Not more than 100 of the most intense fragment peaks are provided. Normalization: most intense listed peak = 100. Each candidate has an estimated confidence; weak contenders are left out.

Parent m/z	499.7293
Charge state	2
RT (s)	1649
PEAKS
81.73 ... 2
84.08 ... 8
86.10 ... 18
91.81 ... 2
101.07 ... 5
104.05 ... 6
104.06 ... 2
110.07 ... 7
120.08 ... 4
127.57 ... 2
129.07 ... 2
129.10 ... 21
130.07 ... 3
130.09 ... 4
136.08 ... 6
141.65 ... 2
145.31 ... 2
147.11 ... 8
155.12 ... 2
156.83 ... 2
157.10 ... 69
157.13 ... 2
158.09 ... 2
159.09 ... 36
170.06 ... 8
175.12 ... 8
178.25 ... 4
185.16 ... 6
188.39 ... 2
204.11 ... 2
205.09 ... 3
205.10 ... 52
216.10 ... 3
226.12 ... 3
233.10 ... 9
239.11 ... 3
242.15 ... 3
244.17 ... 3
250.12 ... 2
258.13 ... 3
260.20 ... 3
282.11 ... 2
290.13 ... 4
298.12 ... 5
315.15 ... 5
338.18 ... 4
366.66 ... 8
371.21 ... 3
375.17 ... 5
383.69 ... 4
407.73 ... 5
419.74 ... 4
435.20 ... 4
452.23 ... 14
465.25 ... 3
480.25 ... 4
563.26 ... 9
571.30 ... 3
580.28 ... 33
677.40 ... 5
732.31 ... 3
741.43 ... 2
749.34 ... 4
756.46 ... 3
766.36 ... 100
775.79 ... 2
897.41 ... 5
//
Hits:
1. TMWQNYR [near certain]
Mods: none; Calculated mass: 997.4440 Da; Explained intensity: 54%; Backbone bonds with an ion: 6 of 6; Precursor neutral mass: 997.444 Da; Order not shown by the fragments: none
What each peak is: 766.36 = y5, 205.10 = a2, 159.09 = imm W, 580.28 = y4, 452.23 = y3, 233.10 = b2, 563.26 = y4-17, 175.12 = y1, 104.05 = imm M, 136.08 = imm Y, 315.15 = internal WQ, 897.41 = y6, 101.07 = imm Q, 375.17 = y5-17(2+), 749.34 = y5-17, 383.69 = y5(2+), 435.20 = y3-17, 338.18 = y2, 158.09 = y1-17

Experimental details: This sample is of Prevotella intermedia ATCC 25611 = DSM 20706 origin. The digest was prepared with trypsin. The peptides were measured on Orbitrap Fusion Lumos.